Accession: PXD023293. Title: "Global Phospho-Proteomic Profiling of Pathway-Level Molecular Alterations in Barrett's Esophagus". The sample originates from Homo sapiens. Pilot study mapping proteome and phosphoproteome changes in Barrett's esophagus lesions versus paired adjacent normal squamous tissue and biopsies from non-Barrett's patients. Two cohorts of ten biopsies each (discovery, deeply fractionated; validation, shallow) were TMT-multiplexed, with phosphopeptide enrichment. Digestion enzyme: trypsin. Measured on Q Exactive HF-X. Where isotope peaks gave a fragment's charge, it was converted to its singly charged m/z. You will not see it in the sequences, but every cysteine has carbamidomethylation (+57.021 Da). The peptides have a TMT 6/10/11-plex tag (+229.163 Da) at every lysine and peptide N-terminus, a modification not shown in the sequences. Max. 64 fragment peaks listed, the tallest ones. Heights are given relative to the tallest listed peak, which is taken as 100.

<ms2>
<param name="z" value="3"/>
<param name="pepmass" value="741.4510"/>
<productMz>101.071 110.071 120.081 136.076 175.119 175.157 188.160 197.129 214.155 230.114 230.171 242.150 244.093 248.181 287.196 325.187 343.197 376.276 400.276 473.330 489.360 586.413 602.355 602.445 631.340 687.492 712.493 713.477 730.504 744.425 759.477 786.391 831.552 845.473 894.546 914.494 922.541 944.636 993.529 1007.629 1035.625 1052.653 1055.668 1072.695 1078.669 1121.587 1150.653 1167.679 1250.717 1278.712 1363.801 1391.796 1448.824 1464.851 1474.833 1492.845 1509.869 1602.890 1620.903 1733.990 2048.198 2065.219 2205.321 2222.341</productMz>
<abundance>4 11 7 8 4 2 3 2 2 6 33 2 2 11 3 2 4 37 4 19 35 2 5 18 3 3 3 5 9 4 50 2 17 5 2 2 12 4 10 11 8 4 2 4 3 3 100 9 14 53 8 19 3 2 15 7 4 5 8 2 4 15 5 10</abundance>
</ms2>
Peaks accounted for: [(376.28, "y1"), (489.36, "y2"), (602.45, "y3"), (730.50, "y4"), (831.55, "y5"), (944.64, "y6"), (1072.70, "y7"), (759.48, "b3"), (922.54, "b4"), (1035.63, "b5"), (1150.65, "b6"), (1278.71, "b7"), (1391.80, "b8"), (1492.85, "b9"), (1620.90, "b10"), (1733.99, "b11"), (712.49, "y4-H2O"), (713.48, "y4-NH3"), (1055.67, "y7-NH3"), (631.34, "b7-NH3(2+)"), (1474.83, "b9-H2O"), (1602.89, "b10-H2O"), (894.55, "a4"), (1007.63, "a5"), (1250.72, "a7"), (1363.80, "a8"), (1464.85, "a9"), (2222.34, "prec"), (214.16, "internal QL-CO"), (230.11, "internal TQ"), (242.15, "internal QL"), (244.09, "internal DQ"), (325.19, "internal QLT-H2O"), (343.20, "internal QLT"), (101.07, "imm. Q"), (136.08, "imm. Y"), (230.17, "tag ion")]
Suggested sequence: GKDYLDQLTQILK
Probability correct: 99%
Chemical formula: C93[13C]12H175N20[15N]3O28
Calculated monoisotopic mass: 2221.3291 Da
Mass error: +1.0 ppm
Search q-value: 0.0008
Species: Homo sapiens
Observed mass: 2221.331 Da